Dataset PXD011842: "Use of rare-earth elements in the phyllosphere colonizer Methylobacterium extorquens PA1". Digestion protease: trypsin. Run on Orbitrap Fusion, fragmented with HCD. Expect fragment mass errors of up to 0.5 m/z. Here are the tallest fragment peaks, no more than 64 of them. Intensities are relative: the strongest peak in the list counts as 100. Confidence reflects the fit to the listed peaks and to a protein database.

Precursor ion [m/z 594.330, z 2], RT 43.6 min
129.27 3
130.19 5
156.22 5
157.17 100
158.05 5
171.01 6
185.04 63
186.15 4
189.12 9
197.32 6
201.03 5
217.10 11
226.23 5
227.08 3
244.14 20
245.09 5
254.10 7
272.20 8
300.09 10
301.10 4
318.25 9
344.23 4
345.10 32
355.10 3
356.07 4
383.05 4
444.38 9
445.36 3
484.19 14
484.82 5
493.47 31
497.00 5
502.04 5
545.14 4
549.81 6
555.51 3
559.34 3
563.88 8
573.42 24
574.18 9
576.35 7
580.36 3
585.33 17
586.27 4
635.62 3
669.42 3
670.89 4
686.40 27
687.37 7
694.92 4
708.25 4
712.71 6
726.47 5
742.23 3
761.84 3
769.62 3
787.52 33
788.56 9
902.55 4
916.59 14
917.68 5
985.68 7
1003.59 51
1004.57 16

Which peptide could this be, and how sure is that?
ALSETIEVTPK (confident)

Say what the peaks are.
{"130.19": "y1-NH3", "157.17": "a2", "185.04": "b2", "226.23": "y2-H2O", "244.14": "y2 or a3", "254.10": "b3-H2O", "272.20": "b3", "345.10": "y3", "444.38": "y4", "445.36": "y4 iso1", "484.19": "b5-H2O", "493.47": "y9-H2O^2", "573.42": "y5", "585.33": "p-H2O^2", "669.42": "y6-NH3", "686.40": "y6", "687.37": "y6 iso1", "726.47": "b7-H2O", "769.62": "y7-H2O", "787.52": "y7", "788.56": "y7 iso1", "916.59": "y8", "917.68": "y8 iso1", "985.68": "y9-H2O", "1003.59": "y9", "1004.57": "y9 iso1"}